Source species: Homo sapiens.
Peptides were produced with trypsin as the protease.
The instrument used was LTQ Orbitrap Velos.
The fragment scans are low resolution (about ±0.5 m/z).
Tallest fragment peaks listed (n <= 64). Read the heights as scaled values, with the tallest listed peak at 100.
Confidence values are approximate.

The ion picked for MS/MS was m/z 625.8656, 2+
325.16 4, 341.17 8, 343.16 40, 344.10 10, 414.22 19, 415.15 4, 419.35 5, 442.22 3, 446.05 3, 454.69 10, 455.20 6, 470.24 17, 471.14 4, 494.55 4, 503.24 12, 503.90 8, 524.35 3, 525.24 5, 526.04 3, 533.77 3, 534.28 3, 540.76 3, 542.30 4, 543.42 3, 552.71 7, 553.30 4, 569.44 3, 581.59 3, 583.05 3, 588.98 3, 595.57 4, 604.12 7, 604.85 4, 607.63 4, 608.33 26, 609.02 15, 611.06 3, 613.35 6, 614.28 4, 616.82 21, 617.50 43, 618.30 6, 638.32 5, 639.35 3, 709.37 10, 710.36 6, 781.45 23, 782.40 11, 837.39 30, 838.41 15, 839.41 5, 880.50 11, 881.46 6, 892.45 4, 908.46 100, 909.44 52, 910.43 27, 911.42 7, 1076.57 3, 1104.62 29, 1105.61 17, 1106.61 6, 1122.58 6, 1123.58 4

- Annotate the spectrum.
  [(343.16, "y3 +PVK"), (414.22, "y4 +A"), (542.30, "y5 +Q"), (613.35, "y6 +A"), (781.45, "y8 +PA"), (910.43, "y9 +E"), (533.77, "y10++ +R"), (341.17, "b3 +ALR"), (470.24, "b4 +E"), (638.32, "b6 +PA"), (709.37, "b7 +A"), (837.39, "b8 +Q"), (908.46, "b9 +A"), (454.69, "b9++"), (503.24, "b10++ +P"), (1104.62, "b11 +V"), (325.16, "y3-H2O"), (524.35, "y5-H2O"), (892.45, "y9-H2O"), (442.22, "a4"), (880.50, "a9"), (1076.57, "a11"), (616.82, "p-H2O++"), (415.15, "y4 isotope"), (471.14, "b4 isotope"), (639.35, "b6 isotope"), (710.36, "b7 isotope"), (782.40, "y8 isotope"), (838.41, "b8 isotope"), (909.44, "b9 isotope"), (911.42, "y9 isotope"), (1105.61, "b11 isotope")]

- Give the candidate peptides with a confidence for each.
  ALREPAAQAPVK (confidence 0.99)

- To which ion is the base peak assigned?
  m/z 908.46 corresponds to b9, i.e. the first 9 residues (ALREPAAQA), charge 1+.

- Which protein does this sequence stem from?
  Immunoglobulin delta heavy chain (P0DOX3), residues 392 to 403 (shared; other genes: 1).

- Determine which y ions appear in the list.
  y3, y4, y5, y6, y8, y9 and y10.

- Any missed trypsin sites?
  1: after R3.